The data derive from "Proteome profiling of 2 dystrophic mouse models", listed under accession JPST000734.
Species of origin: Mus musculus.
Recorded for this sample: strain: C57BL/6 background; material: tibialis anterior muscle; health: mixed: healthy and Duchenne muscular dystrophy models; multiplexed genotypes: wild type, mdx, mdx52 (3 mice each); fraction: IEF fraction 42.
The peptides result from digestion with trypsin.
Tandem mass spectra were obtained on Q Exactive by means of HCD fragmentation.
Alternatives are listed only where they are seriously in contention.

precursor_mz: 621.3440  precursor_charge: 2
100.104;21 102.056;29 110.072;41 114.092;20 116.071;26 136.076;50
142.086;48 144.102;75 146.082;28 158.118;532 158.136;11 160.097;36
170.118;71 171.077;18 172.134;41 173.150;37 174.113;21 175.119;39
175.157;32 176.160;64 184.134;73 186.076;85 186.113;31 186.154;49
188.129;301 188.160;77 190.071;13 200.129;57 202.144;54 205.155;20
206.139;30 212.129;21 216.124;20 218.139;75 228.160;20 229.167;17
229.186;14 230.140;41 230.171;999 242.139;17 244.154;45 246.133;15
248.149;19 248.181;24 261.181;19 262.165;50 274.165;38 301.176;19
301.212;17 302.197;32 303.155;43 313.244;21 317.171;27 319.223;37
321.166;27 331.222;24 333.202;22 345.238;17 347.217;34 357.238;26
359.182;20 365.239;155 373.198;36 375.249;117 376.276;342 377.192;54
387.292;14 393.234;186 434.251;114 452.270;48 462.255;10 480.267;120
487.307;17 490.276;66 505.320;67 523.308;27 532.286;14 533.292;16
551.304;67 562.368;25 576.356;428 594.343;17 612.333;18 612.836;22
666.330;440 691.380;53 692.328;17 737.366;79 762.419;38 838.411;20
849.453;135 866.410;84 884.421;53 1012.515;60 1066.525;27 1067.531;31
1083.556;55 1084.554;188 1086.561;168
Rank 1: (tmt)-YSADAEK(tmt) (prob. 0.99)
Modifications: a TMT 6/10/11-plex tag on the N-terminus and a TMT 6/10/11-plex tag on K7
Error: +2.4 ppm
Cleavages seen: 6 of 6
Protein match: Cohesin subunit SA-1 (Stag1, Q9D3E6)
Position in protein: 582-588
Organism: Mus musculus
Order taken from the database: none
Assignments: immonium E 102.056, immonium Y 136.076, cleaved tag 230.171, a1 365.239, y5-NH3²⁺ 373.198, y1 376.276, b1 393.234, a2 452.270, b2-H2O 462.255, b2 480.267, y2-H2O 487.307, y2 505.320, a3 523.308, b3-H2O 533.292, b3 551.304, y3 576.356, precursor-H2O²⁺ 612.333, precursor-NH3²⁺ 612.836, b4 666.330, y4 691.380, b5 737.366, y5 762.419, a6 838.411, y6 849.453, b6 866.410